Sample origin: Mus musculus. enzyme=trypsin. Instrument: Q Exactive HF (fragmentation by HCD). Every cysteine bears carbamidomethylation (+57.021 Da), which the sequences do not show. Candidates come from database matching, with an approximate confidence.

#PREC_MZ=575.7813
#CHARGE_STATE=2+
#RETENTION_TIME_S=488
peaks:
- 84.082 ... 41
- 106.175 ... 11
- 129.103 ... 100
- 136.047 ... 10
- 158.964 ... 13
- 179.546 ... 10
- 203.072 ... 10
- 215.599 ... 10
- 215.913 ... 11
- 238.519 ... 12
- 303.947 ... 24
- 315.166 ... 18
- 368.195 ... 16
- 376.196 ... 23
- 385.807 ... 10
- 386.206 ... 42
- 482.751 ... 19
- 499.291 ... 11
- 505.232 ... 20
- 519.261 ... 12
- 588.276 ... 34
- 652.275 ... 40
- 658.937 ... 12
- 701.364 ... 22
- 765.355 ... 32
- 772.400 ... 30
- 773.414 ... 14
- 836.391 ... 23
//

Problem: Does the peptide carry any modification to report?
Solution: Yes; oxidation on M6.

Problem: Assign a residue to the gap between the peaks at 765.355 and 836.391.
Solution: Peak-to-peak difference 71.036; matches alanine (A), residue mass 71.037.

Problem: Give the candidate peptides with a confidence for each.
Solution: ADKAIM(+15.99)EGSGR, confident

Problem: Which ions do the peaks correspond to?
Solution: {"imm(K-NH3)": 84.082, "b3": 315.166, "b4-H2O": 368.195, "y4": 376.196, "b4": 386.206, "y9++": 482.751, "b5": 499.291, "y5": 505.232, "y6-CH4SO": 588.276, "y6": 652.275, "y7-CH4SO": 701.364, "y7": 765.355, "y8-CH4SO": 772.400, "y8": 836.391}